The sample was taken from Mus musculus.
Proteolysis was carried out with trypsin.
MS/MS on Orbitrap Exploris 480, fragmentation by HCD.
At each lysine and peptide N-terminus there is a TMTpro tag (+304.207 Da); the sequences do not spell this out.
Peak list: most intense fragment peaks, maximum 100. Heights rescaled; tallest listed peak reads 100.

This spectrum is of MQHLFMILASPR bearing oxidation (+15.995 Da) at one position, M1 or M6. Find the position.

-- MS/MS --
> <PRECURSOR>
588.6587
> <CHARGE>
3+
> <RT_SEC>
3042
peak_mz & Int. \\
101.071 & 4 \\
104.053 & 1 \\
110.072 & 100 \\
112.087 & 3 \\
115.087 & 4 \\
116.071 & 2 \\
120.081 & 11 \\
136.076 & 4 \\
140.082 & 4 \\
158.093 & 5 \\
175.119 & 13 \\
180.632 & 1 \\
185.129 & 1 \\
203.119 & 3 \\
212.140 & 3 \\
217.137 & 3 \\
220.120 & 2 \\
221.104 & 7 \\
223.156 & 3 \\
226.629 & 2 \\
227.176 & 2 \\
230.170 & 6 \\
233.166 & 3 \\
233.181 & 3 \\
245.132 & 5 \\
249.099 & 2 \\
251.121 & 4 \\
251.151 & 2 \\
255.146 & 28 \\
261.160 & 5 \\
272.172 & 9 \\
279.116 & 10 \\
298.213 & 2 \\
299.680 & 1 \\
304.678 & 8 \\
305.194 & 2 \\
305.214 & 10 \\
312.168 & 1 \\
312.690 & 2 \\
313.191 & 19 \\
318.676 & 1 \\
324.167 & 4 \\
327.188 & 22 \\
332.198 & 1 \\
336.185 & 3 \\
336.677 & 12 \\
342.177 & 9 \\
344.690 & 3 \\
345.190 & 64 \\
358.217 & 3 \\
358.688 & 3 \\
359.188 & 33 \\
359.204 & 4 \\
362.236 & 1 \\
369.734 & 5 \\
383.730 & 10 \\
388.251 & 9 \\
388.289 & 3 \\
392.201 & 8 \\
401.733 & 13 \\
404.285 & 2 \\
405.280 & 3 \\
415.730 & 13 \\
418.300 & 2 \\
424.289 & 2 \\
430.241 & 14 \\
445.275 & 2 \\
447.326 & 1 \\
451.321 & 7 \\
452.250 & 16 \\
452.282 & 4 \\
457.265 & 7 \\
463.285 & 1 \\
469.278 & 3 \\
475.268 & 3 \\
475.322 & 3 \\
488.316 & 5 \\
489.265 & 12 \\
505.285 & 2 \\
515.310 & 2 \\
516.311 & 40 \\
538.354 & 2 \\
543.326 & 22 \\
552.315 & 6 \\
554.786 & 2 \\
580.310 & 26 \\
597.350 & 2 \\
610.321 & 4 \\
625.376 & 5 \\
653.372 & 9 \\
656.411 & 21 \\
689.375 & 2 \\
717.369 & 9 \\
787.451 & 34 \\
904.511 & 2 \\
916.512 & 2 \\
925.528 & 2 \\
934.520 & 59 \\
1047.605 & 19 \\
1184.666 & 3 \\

Checked against b3(2+) at 359.188, y7 at 787.451 and y8 at 934.520: M1 fits, no fit for M6. The peptide is M[Oxidation]QHLFMILASPR; the site is M1.

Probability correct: 0.99
Peak labels: imm. Q = 101.071 | imm. M = 104.053 | imm. H = 110.072 | imm. R-NH3 = 112.087 | imm. F = 120.081 | y1-NH3 = 158.093 | y1 = 175.119 | LA internal = 185.129 | MI-CO internal = 217.137 | HL-CO internal = 223.156 | IL internal = 227.176 | LF-CO internal = 233.166 | MI internal = 245.132 | FM-CO internal = 251.121 | HL internal = 251.151 | y2-NH3 = 255.146 | LF internal = 261.160 | y2 = 272.172 | FM internal = 279.116 | ILA internal = 298.213 | tag ion = 305.214 | y3-NH3 = 342.177 | MIL internal = 358.217 | b3(2+) = 359.188 | y3 = 359.204 | LFM internal = 392.201 | b4(2+) = 415.730 | y4 = 430.241 | b1 = 452.250 | b5(2+) = 489.265 | LFMI internal = 505.285 | b2-CH4SO = 516.311 | y5 = 543.326 | a2 = 552.315 | b6(2+) = 554.786 | b2 = 580.310 | b3-CH4SO = 653.372 | y6 = 656.411 | a3 = 689.375 | b3 = 717.369 | y7 = 787.451 | y8-H2O = 916.512 | y8 = 934.520 | y9 = 1047.605 | y10 = 1184.666